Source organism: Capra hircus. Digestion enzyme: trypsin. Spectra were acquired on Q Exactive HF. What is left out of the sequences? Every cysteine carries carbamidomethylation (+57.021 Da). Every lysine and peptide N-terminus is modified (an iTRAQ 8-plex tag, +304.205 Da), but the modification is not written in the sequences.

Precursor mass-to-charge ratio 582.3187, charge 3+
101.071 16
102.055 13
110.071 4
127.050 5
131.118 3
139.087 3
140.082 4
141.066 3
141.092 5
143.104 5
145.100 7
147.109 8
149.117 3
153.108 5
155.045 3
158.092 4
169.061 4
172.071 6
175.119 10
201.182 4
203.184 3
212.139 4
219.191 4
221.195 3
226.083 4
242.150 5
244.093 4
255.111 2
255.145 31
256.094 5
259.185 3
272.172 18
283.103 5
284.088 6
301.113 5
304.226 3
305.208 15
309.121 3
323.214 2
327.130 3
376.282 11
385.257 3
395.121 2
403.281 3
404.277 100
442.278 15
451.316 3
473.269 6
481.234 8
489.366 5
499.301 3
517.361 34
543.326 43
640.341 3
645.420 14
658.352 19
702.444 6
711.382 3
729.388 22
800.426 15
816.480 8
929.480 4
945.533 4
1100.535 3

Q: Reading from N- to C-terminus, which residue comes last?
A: Arginine, R.

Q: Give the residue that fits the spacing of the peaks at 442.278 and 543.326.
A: It works out to 101.048, which fits threonine (T) (residue mass 101.048).

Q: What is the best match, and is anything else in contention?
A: VIQGNEAADTGLPR
ID confidence: 99%

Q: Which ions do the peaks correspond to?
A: {"404.277": "b_1", "543.326": "y_5", "517.361": "b_2", "255.145": "y_2-17", "729.388": "y_7", "658.352": "y_6", "272.172": "y_2", "101.071": "Q immonium", "442.278": "y_4", "800.426": "y_8", "645.420": "b_3", "102.055": "E immonium", "376.282": "a_1", "175.119": "y_1", "816.480": "b_5", "702.444": "b_4", "172.071": "int GN", "283.103": "int GNE-18", "242.150": "int IQ", "489.366": "a_2", "301.113": "int GNE", "945.533": "b_6", "158.092": "y_1-17", "244.093": "int NE", "226.083": "int NE-18", "1100.535": "y_11", "640.341": "y_6-18", "711.382": "y_7-18", "385.257": "y_3"}